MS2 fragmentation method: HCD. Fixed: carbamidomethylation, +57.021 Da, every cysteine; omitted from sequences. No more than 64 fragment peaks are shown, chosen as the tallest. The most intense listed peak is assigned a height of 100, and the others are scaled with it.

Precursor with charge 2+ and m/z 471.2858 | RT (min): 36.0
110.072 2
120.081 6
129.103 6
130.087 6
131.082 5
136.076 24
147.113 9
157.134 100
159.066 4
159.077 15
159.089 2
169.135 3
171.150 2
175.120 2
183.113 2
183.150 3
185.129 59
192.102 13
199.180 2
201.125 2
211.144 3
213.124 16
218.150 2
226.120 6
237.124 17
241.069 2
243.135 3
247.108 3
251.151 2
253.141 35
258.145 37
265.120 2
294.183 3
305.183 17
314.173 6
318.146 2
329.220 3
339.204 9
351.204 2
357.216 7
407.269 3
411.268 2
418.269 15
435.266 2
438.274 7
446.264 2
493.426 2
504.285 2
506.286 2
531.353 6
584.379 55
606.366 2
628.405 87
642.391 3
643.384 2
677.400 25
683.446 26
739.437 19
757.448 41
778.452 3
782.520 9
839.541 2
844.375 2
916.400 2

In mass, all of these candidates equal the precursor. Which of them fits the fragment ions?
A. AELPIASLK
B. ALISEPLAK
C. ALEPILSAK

Option C, ALEPILSAK. For the b and y ions, the match counts are 5 for A, 4 for B and 9 for C.

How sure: 0.90
Peak assignments: 157.13 [a2] | 628.41 [y6] | 185.13 [b2] | 757.45 [y7] | 739.44 [y7-H2O] | 305.18 [y3] | 418.27 [y4] | 159.08 [internal-SA] | 147.11 [y1] | 531.35 [y5] | 129.10 [y1-H2O] | 130.09 [y1-NH3] | 314.17 [b3] | 131.08 [internal-SA-CO] | 243.14 [internal-LE] | 183.15 [internal-PI-CO] | 211.14 [internal-PI] | 218.15 [y2] | 201.13 [y2-NH3]